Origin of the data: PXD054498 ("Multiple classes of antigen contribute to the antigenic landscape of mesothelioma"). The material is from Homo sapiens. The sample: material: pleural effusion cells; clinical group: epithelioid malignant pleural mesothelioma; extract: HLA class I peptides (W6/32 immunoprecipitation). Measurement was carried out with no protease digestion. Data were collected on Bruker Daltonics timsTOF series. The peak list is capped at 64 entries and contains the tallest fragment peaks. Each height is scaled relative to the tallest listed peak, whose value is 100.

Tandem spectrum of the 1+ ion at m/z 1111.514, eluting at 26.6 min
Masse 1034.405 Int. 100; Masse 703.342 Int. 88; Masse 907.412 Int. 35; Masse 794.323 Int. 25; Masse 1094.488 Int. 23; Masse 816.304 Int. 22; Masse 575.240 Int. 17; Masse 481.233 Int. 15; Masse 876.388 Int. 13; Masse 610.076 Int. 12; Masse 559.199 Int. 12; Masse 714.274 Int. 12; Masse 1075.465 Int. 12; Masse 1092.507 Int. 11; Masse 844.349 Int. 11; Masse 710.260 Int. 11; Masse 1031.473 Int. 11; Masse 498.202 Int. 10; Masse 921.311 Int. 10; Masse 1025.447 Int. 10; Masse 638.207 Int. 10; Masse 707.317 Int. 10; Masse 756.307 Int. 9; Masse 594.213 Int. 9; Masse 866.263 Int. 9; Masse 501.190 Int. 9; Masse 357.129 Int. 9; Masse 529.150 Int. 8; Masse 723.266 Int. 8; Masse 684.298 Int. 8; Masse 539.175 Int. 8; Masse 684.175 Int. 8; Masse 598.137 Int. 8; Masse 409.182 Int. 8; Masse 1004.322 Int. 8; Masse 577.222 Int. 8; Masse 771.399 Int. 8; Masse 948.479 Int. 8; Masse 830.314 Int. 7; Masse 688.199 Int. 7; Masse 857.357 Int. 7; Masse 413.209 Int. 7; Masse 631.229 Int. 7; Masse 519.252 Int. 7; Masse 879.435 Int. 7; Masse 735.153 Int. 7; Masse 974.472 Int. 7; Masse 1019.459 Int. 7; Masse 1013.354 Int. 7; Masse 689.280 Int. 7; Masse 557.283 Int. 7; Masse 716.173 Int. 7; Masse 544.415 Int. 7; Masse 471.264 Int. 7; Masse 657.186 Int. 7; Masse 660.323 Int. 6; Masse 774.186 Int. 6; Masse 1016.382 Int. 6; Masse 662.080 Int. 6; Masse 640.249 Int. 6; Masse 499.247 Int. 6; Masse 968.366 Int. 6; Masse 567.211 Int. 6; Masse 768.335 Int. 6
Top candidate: HVGDPSNSLW [0.99]
PTMs: none | Chemical formula: C49H70N14O16 | Monoisotopic mass: 1110.5094 Da | Intensity explained: 31% | Measured neutral mass: 1110.507 Da | Residues the ladder does not order: V2-D4, P5-S6
Identified fragments: y(6) 703.34, b(9) 907.41, b(8) 794.32, prec-NH3 1094.49, b(6)-H2O 575.24, b(7) 707.32, b(4) 409.18, y(8)-H2O 857.36, y(4) 519.25, a(9) 879.44, y(9) 974.47, b(7)-H2O 689.28, internal-PSNSL 499.25